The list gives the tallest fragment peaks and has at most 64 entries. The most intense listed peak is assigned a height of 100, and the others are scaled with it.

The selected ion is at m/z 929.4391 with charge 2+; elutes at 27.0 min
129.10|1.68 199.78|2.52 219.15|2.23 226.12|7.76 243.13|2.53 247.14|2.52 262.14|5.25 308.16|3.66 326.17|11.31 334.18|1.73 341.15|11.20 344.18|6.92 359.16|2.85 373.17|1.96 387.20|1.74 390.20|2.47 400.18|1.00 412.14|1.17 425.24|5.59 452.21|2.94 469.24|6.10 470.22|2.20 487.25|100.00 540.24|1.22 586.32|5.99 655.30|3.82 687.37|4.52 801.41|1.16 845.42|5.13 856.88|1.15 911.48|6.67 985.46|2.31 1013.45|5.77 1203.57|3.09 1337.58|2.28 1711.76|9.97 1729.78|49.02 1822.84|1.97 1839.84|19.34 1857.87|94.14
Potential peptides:
1. VFSAVEQTEGNRGNAEK, carrying a sodium ion in place of a proton (+21.982 Da) at an undetermined site (about even, 40%)
Neutral mass: 1856.864 Da
Marked peaks: y1-H2O at 129.10, a2 at 219.15, b2 at 247.14, b3 at 334.18, b4-H2O at 387.20, b6 at 655.30, y8 at 845.42, a9 at 985.46, b9 at 1013.45, y11 at 1203.57, y12-NH3 at 1337.58, b16 at 1711.76, prec at 1857.87

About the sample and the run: The sample derives from Schistosoma mansoni. Sample conditions: material: esophageal fragment; time: adult, 45 days after mouse infection. Enzymatic digestion was performed using trypsin.